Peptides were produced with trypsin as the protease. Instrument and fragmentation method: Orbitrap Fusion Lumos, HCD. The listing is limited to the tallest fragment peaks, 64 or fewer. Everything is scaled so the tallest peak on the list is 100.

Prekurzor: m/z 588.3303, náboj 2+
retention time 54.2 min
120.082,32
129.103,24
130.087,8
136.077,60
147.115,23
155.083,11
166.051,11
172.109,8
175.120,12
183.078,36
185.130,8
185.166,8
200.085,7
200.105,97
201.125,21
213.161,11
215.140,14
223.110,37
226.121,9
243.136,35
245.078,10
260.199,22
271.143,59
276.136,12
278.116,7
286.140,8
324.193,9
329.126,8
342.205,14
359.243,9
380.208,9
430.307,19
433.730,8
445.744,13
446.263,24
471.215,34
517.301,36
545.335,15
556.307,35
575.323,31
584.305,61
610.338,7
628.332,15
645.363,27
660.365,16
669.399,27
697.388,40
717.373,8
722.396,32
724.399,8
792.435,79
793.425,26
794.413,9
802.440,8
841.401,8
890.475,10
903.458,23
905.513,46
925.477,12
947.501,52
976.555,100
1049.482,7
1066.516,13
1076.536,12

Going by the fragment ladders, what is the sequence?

The precursor has m/z 588.3303 and charge 2+, which gives a neutral mass of 1174.646 Da.

y series | from C-terminus | start H2O + H+ (19.018):
y1 147.115: +128.097 = K
y2 260.199: +113.084 = L/I
y(n) 446.263: +186.064 = a gap that fits W, or A + D, or E + G (order open)
y(n) 517.301: +71.038 = A
y(n) 645.363: +128.062 = Q
y(n) 792.435: +147.072 = F
y(n) 905.513: +113.078 = L/I
y(n) 976.555: +71.042 = A
Delta mass, final y ion to intact peptide (MH+): 199.10 = a gap that fits A + Q (order open)

Take a proton (1.007) as the start and read the b series from the N-terminus:
b2 200.105: +199.098 = a gap that fits A + Q (order open)
b3 271.143: +71.038 = A

Reading, N- to C-terminus: <gap 199.098>ALFQA<gap 186.064>LK (unresolved stretches are given as masses). L is written for L/I.

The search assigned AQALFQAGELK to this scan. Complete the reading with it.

199.098 = AQ (calculated 199.096)
186.064 = GE (calculated 186.064)
Its calculated mass is 1174.635 Da, and the precursor gives 1174.646.

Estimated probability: 99%
Peak annotations:
  120.082 Imm-F
  129.103 y1-H2O
  130.087 y1-NH3
  147.115 y1
  172.109 a2
  183.078 b2-NH3
  185.130 int AL
  200.105 b2
  215.140 int EL-CO
  243.136 int EL
  260.199 y2
  271.143 b3
  276.136 int FQ
  446.263 y4
  517.301 y5
  628.332 y6-NH3
  645.363 y6
  792.435 y7
  905.513 y8
  976.555 y9